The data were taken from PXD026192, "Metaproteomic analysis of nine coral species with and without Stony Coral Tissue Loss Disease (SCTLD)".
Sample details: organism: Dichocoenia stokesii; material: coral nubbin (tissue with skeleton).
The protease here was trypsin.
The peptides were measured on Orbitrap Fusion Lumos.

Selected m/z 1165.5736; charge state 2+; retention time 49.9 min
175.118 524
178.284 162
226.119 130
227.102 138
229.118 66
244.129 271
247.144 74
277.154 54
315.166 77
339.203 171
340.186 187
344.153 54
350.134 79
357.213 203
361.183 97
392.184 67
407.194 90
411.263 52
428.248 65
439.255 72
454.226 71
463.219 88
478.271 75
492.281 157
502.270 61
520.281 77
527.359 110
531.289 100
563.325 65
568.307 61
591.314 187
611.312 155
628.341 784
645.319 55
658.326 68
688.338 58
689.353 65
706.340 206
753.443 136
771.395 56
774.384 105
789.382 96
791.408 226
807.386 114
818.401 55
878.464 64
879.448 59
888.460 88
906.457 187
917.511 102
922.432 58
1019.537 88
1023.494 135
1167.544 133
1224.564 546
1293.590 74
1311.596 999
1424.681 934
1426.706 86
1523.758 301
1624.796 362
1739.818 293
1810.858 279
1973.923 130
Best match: KDLYAN[Deamidated]TVLSGGSTMYPGIADR
Chance of being right: 99%
Formula: C101H160N26O35S; Theoretical neutral mass: 2329.1260 Da; Error: +2.8 ppm; Share of listed intensity explained: 84%; Backbone bonds with an ion: 16 of 21; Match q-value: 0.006; Order not shown by the fragments: K1-D2, G12-S13, T14-M15, G18-I19, A20-D21
Matched peaks: y1 175.12 | b2-18 226.12 | b2-17 227.10 | int. DL 229.12 | b2 244.13 | int. LY 277.15 | int. LSGG 315.17 | b3-18 339.20 | b3-17 340.19 | y3-17 344.15 | int. YAN[Deamidated] 350.13 | b3 357.21 | y3 361.18 | int. PGIAD 454.23 | int. DLYA 463.22 | a4 492.28 | b4-18 502.27 | b4 520.28 | y5 531.29 | b5 591.31 | y6-17 611.31 | y6 628.34 | b13-18^2 645.32 | b6 706.34 | y7-17 774.38 | b7-18 789.38 | y7 791.41 | b7 807.39 | a8 878.46 | b8 906.46 | b9 1019.54 | y9 1023.49 | y11 1167.54 | y12 1224.56 | y13-18 1293.59 | y13 1311.60 | y14 1424.68 | y15 1523.76 | y16 1624.80 | y17 1739.82 | y18 1810.86 | y19 1973.92